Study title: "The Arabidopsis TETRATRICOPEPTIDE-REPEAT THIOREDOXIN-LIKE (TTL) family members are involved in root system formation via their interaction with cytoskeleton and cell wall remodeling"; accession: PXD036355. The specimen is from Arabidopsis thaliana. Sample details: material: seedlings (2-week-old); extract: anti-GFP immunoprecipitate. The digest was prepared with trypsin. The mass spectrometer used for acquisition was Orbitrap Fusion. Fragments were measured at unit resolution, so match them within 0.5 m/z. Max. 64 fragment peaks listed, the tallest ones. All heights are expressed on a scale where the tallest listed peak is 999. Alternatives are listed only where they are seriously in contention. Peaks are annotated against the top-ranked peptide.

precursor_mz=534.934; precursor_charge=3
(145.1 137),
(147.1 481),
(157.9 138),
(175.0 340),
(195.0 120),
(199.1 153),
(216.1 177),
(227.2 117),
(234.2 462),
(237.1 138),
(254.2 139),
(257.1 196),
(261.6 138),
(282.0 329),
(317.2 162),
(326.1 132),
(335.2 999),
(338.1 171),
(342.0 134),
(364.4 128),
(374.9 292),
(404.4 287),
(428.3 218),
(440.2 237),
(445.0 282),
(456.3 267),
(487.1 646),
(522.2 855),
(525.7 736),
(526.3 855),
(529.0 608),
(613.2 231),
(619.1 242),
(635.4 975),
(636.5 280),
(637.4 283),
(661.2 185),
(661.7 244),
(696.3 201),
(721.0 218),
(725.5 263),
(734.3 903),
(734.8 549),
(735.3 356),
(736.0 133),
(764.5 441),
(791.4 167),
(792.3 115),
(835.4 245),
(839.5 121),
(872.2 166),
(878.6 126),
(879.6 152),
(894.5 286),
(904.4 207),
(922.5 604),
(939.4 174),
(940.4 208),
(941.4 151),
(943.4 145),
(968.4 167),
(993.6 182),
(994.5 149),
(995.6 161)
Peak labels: 145.1 is b2 | 175.0 is y1 | 254.2 is a3 | 261.6 is y4²⁺ | 282.0 is b3 | 335.2 is b4-H2O | 440.2 is y7²⁺ | 487.1 is y12³⁺ | 522.2 is y4 | 529.0 is precursor-H2O³⁺ | 635.4 is y5 | 636.5 is y5 isotope | 661.7 is y11²⁺ | 764.5 is y6 | 968.4 is b9
Shortlist:
#1 GSHAEKDNELFSLR (high)
PTMs: none
Calculated mass: 1601.7798 Da
Matched intensity: 34%
Residues the ladder does not order: G1-S2, A4-D7, F11-L13